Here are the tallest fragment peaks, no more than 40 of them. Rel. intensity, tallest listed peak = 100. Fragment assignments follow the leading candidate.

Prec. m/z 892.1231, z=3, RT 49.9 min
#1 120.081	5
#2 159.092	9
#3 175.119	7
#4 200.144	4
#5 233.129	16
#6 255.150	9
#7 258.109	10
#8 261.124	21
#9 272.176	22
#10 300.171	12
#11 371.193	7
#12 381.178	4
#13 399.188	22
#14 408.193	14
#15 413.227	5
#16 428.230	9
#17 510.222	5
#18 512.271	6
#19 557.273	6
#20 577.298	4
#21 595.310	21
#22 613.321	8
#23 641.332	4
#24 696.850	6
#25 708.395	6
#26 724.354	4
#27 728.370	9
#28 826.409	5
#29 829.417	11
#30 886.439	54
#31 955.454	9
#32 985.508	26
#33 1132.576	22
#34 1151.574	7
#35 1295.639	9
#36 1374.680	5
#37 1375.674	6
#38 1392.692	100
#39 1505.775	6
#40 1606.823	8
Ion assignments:
mz,ion
120.08,immonium F
159.09,immonium W
175.12,y_1
233.13,internal PY-CO
258.11,internal QE
261.12,internal PY
272.18,a_2
300.17,b_2
371.19,internal LQE
399.19,internal EPTA
408.19,internal PYF
413.23,y_3
428.23,b_3
512.27,internal PTAEI
557.27,b_4
613.32,internal PTAEIT
641.33,y_5
696.85,y_12++
728.37,y_6
826.41,b_7
829.42,y_7
886.44,y_8
955.45,b_8
985.51,y_9
1132.58,y_10
1151.57,b_10-H2O
1295.64,y_11
1374.68,y_12-H2O
1375.67,y_12-NH3
1392.69,y_12
1505.78,y_13
1606.82,y_14
Best hit: WLQEPTAEITIPYFVGTSEVTHR, 99%
Mods: none | Calculated monoisotopic mass: 2673.3439 Da | Share of listed intensity explained: 89% | Backbone bonds with an ion: 17 of 22 | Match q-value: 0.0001 | Stretches of unproven order: W1-L2, P5-A7, E19-V20, T21-H22

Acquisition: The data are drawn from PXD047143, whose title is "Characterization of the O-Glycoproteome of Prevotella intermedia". Sample source (organism): Prevotella intermedia ATCC 25611 = DSM 20706. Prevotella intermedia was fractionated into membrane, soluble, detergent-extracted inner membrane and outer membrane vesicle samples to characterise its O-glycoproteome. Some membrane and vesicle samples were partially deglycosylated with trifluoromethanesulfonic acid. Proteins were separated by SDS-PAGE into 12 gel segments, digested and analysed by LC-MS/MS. Recorded for this sample: strain: ATCC 25611. Peptides were produced with trypsin as the protease. Spectra from Orbitrap Fusion Lumos.